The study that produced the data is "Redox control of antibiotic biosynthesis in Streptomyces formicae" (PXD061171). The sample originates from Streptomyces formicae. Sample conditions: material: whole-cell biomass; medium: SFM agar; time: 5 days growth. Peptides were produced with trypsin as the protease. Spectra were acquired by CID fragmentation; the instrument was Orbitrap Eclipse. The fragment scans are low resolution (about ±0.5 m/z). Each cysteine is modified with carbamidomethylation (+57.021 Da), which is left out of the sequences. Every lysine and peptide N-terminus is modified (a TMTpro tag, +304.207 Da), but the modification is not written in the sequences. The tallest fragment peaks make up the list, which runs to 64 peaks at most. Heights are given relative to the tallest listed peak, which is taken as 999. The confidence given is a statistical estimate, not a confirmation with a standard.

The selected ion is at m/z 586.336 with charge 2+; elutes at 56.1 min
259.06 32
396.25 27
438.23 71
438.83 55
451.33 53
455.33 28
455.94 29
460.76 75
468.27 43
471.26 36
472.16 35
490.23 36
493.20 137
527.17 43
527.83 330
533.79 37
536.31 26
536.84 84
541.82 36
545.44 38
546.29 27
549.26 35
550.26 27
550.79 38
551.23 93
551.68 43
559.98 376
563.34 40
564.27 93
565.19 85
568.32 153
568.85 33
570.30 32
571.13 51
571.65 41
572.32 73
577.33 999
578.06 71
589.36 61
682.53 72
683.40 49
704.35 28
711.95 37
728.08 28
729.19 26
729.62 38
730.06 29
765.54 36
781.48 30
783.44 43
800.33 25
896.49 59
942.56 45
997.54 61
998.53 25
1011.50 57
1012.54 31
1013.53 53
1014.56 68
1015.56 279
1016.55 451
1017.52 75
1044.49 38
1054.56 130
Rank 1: YDVTITR (prob. 99%)
Mods: only the fixed ones
Calculated monoisotopic mass: 1170.6569 Da
Intensity explained: 27%
Peak annotations:
  577.33 parent-H2O²⁺
  572.32 y(5)-NH3
  589.36 y(5)
  997.54 b(6)
  896.49 b(5)
  468.27 b(1)
  783.44 b(4)
  490.23 y(4)
  765.54 b(4)-H2O
  704.35 y(6)
  998.53 b(6) isotope